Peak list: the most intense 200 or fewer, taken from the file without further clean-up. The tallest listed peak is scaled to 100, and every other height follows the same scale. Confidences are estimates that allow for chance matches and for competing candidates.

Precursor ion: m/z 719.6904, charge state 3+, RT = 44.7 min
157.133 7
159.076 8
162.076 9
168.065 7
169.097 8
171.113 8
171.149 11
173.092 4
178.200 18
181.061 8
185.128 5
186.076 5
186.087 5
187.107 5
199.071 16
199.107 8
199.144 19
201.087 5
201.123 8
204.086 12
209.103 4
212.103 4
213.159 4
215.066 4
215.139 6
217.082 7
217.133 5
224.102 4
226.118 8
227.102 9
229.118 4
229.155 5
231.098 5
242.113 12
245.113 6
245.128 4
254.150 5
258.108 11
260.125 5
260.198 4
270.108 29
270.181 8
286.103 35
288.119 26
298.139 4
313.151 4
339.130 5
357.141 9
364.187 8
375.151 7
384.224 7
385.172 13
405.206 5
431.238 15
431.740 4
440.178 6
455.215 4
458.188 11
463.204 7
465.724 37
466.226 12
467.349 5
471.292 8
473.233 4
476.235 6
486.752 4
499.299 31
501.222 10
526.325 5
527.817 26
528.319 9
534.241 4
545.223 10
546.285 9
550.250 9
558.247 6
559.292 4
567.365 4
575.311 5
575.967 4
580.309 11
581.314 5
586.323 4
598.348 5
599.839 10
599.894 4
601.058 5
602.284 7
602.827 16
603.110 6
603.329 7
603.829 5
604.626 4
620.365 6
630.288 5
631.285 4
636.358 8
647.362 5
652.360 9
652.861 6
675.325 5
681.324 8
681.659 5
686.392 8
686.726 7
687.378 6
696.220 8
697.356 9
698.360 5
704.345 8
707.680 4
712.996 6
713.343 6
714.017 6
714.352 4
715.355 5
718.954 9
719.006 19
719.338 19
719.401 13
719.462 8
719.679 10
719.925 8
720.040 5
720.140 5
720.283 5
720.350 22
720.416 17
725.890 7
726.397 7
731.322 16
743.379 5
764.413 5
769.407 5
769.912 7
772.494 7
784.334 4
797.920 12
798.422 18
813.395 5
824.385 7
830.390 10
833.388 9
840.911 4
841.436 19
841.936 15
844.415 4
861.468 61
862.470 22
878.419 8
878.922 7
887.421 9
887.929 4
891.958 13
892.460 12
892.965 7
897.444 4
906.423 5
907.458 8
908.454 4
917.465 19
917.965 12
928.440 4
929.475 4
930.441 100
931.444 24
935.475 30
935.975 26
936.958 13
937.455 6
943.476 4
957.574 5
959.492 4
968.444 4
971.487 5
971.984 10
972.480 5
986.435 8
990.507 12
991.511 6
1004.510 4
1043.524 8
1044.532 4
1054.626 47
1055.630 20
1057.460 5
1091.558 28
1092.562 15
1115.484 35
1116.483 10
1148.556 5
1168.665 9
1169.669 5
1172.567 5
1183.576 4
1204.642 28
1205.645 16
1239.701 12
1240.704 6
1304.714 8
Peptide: [Acetyl]-SSASTSGSFVLTEPQHPVAGR, 0.99
Elemental formula: C92H145N27O33; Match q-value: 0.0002; Order not shown by the fragments: S1-S2, V18-R21
Ion assignments:
| m/z | ion |
|---|---|
| 499.299 | y5 |
| 636.358 | y6 |
| 764.413 | y7 |
| 861.468 | y8 |
| 431.238 | y8++ |
| 990.507 | y9 |
| 1091.558 | y10 |
| 546.285 | y10++ |
| 1204.642 | y11 |
| 602.827 | y11++ |
| 652.360 | y12++ |
| 725.890 | y13++ |
| 769.407 | y14++ |
| 797.920 | y15++ |
| 841.436 | y16++ |
| 891.958 | y17++ |
| 935.475 | y18++ |
| 217.082 | b2 |
| 288.119 | b3 |
| 375.151 | b4 |
| 878.419 | b17++ |
| 486.752 | y9-H2O++ |
| 199.071 | b2-H2O |
| 270.108 | b3-H2O |
| 357.141 | b4-H2O |
| 458.188 | b5-H2O |
| 545.223 | b6-H2O |
| 260.125 | a3 |
| 714.017 | parent-NH3+++ |
| 431.740 | y8++ 13C |
| 603.329 | y11++ 13C |
| 603.829 | y11++ 13C2 |
| 652.861 | y12++ 13C |
| 714.352 | parent-NH3+++ 13C |
| 726.397 | y13++ 13C |
| 769.912 | y14++ 13C |
| 798.422 | y15++ 13C |
| 841.936 | y16++ 13C |
| 862.470 | y8 13C |
| 878.922 | b17++ 13C |
| 892.460 | y17++ 13C |
| 892.965 | y17++ 13C2 |
| 935.975 | y18++ 13C |
| 991.511 | y9 13C |
| 1092.562 | y10 13C |
| 1205.645 | y11 13C |

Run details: In terms of species, the sample is from Physcomitrium patens. Sample conditions: material: gametophore; extract: endogenous peptides. These peptides were analyzed without prior protease digestion. Fragmentation by HCD; spectra measured on Q Exactive HF.